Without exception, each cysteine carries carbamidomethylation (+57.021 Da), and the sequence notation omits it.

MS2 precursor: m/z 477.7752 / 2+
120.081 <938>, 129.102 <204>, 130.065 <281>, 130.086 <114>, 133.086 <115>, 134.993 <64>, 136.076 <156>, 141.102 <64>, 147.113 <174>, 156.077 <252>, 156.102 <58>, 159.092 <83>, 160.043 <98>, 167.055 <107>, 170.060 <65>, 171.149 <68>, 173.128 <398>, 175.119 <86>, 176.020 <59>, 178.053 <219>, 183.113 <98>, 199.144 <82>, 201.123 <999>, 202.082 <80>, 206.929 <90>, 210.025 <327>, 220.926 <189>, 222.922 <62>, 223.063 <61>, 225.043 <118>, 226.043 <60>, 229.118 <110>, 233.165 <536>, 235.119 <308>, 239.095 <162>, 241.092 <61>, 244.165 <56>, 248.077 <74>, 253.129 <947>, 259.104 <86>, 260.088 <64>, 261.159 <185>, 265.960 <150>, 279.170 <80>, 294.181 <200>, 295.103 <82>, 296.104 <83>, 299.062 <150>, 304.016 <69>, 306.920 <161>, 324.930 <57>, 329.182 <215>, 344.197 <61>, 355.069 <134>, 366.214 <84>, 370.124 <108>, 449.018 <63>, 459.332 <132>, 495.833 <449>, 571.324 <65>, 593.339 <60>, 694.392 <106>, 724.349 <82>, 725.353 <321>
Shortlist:
1. LFTVQIPH | 98%
Formula: C46H71N11O11; Calculated mass: 953.5335 Da; Precursor error: +2.5 ppm; Matched intensity: 33%; Cleavage: one end was not made by the enzyme; Stretches of unproven order: L1-F2, V4-Q5
Identified fragments:
120.081 <938> <imm. F>, 129.102 <204> <unknown>, 130.065 <281> <unknown>, 130.086 <114> <unknown>, 133.086 <115> <unknown>, 134.993 <64> <unknown>, 136.076 <156> <unknown>, 141.102 <64> <unknown>, 147.113 <174> <unknown>, 156.077 <252> <y1>, 156.102 <58> <unknown>, 159.092 <83> <unknown>, 160.043 <98> <unknown>, 167.055 <107> <unknown>, 170.060 <65> <unknown>, 171.149 <68> <unknown>, 173.128 <398> <unknown>, 175.119 <86> <unknown>, 176.020 <59> <unknown>, 178.053 <219> <unknown>, 183.113 <98> <unknown>, 199.144 <82> <unknown>, 201.123 <999> <unknown>, 202.082 <80> <unknown>, 206.929 <90> <unknown>, 210.025 <327> <unknown>, 220.926 <189> <unknown>, 222.922 <62> <unknown>, 223.063 <61> <unknown>, 225.043 <118> <unknown>, 226.043 <60> <unknown>, 229.118 <110> <unknown>, 233.165 <536> <a2>, 235.119 <308> <y2-H2O>, 239.095 <162> <unknown>, 241.092 <61> <unknown>, 244.165 <56> <unknown>, 248.077 <74> <unknown>, 253.129 <947> <y2>, 259.104 <86> <unknown>, 260.088 <64> <unknown>, 261.159 <185> <b2>, 265.960 <150> <unknown>, 279.170 <80> <unknown>, 294.181 <200> <unknown>, 295.103 <82> <unknown>, 296.104 <83> <unknown>, 299.062 <150> <unknown>, 304.016 <69> <unknown>, 306.920 <161> <unknown>, 324.930 <57> <unknown>, 329.182 <215> <internal-TVQ>, 344.197 <61> <b3-H2O>, 355.069 <134> <unknown>, 366.214 <84> <y3>, 370.124 <108> <unknown>, 449.018 <63> <unknown>, 459.332 <132> <unknown>, 495.833 <449> <unknown>, 571.324 <65> <b5-H2O>, 593.339 <60> <y5>, 694.392 <106> <y6>, 724.349 <82> <unknown>, 725.353 <321> <unknown>

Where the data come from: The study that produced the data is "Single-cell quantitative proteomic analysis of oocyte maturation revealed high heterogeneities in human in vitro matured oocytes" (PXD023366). The material is from Homo sapiens. Recorded for this sample: material: oocyte (single cell); time: metaphase II; treatment: in vitro maturation. The protease here was trypsin. Tandem mass spectra were obtained on Q Exactive HF by means of HCD fragmentation.